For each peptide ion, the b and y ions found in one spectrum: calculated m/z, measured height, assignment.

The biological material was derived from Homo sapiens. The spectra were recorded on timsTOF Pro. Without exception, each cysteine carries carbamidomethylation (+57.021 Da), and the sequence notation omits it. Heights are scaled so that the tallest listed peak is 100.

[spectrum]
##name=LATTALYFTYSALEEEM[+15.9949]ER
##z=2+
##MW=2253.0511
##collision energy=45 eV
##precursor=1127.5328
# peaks
1. (458.26,66) "b5"
2. (571.34,100) "b6"
3. (838.32,25) "y6"
4. (1022.45,20) "y8"
5. (1373.59,59) "y11"

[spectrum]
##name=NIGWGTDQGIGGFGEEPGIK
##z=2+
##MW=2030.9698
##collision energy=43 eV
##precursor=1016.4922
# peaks
1. (317.22,99) "y3"
2. (528.26,64) "b5"
3. (543.31,44) "y5"
4. (729.38,82) "y7"
5. (744.33,62) "b7"
6. (872.39,94) "b8"
7. (933.47,100) "y9"
8. (990.49,56) "y10"
9. (1042.50,45) "b10"

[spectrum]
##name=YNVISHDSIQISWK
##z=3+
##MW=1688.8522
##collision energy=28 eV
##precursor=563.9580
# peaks
1. (278.11,45) "b2"
2. (333.19,29) "y2"
3. (377.18,73) "b3"
4. (420.22,53) "y3"
5. (533.31,73) "y4"
6. (557.29,47) "y9^2"
7. (600.80,100) "y10^2"
8. (657.35,57) "y11^2"
9. (661.37,78) "y5"
10. (679.34,86) "b12^2"
11. (706.88,59) "y12^2"
12. (763.90,50) "y13^2"
13. (829.38,40) "b7"
14. (861.48,53) "y7"
15. (916.42,34) "b8"
16. (976.51,77) "y8"
17. (1113.57,18) "y9"
18. (1200.60,44) "y10"
19. (1313.68,31) "y11"

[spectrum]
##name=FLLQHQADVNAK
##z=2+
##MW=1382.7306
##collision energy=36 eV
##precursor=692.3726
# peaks
1. (332.19,100) "y3"
2. (374.24,78) "b3"
3. (431.26,44) "y4"
4. (502.30,57) "b4"
5. (617.33,52) "y6"
6. (639.36,48) "b5"
7. (745.38,47) "y7"
8. (767.42,72) "b6"
9. (882.44,54) "y8"
10. (953.48,36) "b8"
11. (1010.50,57) "y9"
12. (1052.55,30) "b9"
13. (1166.60,41) "b10"

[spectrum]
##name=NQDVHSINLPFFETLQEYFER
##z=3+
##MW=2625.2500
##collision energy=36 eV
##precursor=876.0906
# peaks
1. (559.78,49) "b10^2"
2. (614.29,92) "y4"
3. (633.32,90) "b11^2"
4. (681.30,34) "b6"
5. (681.32,68) "y10^2"
6. (706.85,91) "b12^2"
7. (743.34,42) "y5"
8. (771.37,50) "b13^2"
9. (794.38,42) "b7"
10. (803.38,100) "y12^2"
11. (859.92,67) "y13^2"
12. (871.39,57) "y6"
13. (908.42,100) "b8"
14. (984.48,25) "y7"
15. (1021.51,71) "b9"
16. (1085.53,33) "y8"
17. (1085.53,80) "y17^2"
18. (1214.57,51) "y9"
19. (1361.64,35) "y10"

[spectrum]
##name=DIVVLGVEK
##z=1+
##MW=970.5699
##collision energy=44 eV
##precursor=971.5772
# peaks
1. (427.26,60) "b4"
2. (432.25,84) "y4"
3. (545.33,45) "y5"
4. (644.40,100) "y6"
5. (696.43,70) "b7"
6. (743.47,42) "y7"

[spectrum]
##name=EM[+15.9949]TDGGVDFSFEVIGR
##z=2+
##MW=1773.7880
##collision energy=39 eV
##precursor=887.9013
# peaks
1. (232.14,56) "y2"
2. (345.22,85) "y3"
3. (550.18,35) "b5"
4. (720.40,100) "y6"
5. (807.44,76) "y7"
6. (821.30,42) "b8"
7. (954.50,56) "y8"
8. (1069.53,37) "y9"
9. (1168.60,44) "y10"
10. (1282.64,49) "y12"
11. (1397.67,20) "y13"
12. (1543.66,31) "b14"

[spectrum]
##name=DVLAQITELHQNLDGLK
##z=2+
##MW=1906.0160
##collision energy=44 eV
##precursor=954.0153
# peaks
1. (328.19,100) "b3"
2. (399.22,62) "b4"
3. (527.28,54) "b5"
4. (640.37,66) "b6"
5. (659.37,83) "y6"
6. (741.41,51) "b7"
7. (787.43,45) "y7"
8. (870.46,53) "b8"
9. (924.49,48) "y8"
10. (1037.57,15) "y9"
11. (1120.60,35) "b10"
12. (1166.62,26) "y10"
13. (1267.66,52) "y11"
14. (1380.75,26) "y12"
15. (1579.84,66) "y14"